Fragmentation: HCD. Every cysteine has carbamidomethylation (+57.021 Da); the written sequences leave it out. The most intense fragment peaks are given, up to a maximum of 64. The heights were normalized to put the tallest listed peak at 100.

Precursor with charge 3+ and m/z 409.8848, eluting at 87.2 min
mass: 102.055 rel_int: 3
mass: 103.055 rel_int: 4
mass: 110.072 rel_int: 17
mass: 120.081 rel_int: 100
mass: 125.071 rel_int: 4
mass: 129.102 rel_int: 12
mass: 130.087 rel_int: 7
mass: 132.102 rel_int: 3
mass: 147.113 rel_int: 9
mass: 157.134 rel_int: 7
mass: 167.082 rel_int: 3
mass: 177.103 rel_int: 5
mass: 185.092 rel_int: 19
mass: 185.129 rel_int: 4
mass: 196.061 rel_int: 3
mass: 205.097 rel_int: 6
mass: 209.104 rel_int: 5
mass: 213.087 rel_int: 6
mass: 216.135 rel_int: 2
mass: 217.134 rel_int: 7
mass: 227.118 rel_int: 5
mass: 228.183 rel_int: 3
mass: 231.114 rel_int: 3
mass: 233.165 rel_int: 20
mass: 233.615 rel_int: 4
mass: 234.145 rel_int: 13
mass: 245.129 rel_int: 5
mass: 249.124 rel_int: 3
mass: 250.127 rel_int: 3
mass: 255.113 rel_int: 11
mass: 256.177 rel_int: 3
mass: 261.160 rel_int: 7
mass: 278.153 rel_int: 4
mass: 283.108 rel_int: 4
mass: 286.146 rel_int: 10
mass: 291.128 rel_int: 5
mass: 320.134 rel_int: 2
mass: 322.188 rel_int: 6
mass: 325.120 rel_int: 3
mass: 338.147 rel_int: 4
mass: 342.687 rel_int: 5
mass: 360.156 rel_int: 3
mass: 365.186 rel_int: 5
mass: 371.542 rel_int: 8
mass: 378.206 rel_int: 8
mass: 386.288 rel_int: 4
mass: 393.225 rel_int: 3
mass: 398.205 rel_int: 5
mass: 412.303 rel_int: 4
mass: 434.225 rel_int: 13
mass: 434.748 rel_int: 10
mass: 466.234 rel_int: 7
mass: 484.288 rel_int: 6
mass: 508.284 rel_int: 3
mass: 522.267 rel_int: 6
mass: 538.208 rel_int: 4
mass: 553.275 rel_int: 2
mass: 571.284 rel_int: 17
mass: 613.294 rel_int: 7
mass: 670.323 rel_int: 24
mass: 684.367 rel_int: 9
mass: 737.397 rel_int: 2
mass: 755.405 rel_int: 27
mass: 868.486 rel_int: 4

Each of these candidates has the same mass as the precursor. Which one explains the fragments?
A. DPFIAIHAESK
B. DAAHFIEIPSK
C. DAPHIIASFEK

A.

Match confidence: 99%
Explained peaks:
  102.055 imm E
  110.072 imm H
  120.081 imm F
  129.102 y1-H2O
  130.087 y1-NH3
  147.113 y1
  157.134 internal-IA-CO
  185.092 a2
  185.129 internal-IA
  209.104 y4-NH3^2+
  213.087 b2
  216.135 y2-H2O
  217.134 internal-PF-CO
  233.165 internal-FI-CO
  234.145 y2
  245.129 internal-PF
  261.160 internal-FI
  286.146 y5^2+
  320.134 internal-HAE-H2O
  322.188 internal-AIH
  338.147 internal-HAE
  342.687 y6^2+
  360.156 b3
  371.542 y10^3+
  378.206 y7^2+
  393.225 internal-AIHA
  434.225 y4
  434.748 y8^2+
  508.284 y9^2+
  553.275 y5-H2O
  571.284 y5
  684.367 y6
  737.397 y7-H2O
  755.405 y7
  868.486 y8